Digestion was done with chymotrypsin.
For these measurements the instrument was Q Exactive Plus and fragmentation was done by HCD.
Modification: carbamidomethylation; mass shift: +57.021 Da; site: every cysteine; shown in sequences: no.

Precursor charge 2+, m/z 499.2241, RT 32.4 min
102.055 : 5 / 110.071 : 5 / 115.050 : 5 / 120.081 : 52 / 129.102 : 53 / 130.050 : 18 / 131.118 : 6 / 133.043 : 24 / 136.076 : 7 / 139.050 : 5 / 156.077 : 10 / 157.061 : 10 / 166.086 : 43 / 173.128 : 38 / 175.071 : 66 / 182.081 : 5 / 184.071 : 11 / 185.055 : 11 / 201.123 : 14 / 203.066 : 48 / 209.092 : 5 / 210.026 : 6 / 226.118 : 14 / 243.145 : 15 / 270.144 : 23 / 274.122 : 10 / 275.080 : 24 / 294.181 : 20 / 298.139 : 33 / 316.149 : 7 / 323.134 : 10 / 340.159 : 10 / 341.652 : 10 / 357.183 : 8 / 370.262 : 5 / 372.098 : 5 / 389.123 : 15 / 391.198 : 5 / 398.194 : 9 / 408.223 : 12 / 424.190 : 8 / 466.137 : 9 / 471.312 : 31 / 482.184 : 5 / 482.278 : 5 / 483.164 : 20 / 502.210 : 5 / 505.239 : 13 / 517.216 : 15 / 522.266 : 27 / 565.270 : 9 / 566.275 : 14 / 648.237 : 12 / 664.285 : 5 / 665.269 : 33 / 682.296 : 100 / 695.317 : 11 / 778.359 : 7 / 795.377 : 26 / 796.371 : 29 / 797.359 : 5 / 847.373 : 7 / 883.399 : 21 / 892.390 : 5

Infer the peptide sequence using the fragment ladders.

At charge 2+, a precursor m/z of 499.2241 gives a neutral mass of 996.434 Da.

With water plus a proton (19.018) as the starting point, the y ladder from the C-terminus reads:
y1 166.086: +147.068 = F
y2 294.181: +128.095 = K
y3 408.223: +114.042 = N
y4 522.266: +114.043 = N
y5 682.296: +160.030 = C(+57.02)
y6 795.377: +113.081 = L/I
How far from the last y ion to MH+? 202.06 = a mass that would fit A + M, or D + S

Reading the b ions from the N-terminus, with a proton (1.007) as the start:
b2 203.066: +202.059 = a mass that would fit A + M, or D + S
b3 316.149: +113.083 = L/I

Partial sequence: [202.059]LCNNKF. Read L as L or I.

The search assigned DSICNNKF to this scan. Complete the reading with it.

DS accounts for the 202.059 gap (calc. 202.059).
Calculated mass 996.433 Da; observed 996.434 Da.

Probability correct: 99%
Fragment matches: 166.086 (y1+), 294.181 (y2+), 408.223 (y3+), 522.266 (y4+), 682.296 (y5+), 341.652 (y5++), 795.377 (y6+), 398.194 (y6++), 203.066 (b2+), 316.149 (b3+), 391.198 (y3-NH3+), 505.239 (y4-NH3+), 665.269 (y5-NH3+), 778.359 (y6-NH3+), 185.055 (b2-H2O+), 298.139 (b3-H2O+), 175.071 (a2+), 173.128 (internal SI-CO), 201.123 (internal SI), 243.145 (internal NK), 274.122 (internal IC), 275.080 (internal CN), 389.123 (internal CNN), 502.210 (internal ICNN), 517.216 (internal CNNK), 120.081 (Imm-F), 133.043 (Imm-C(cam))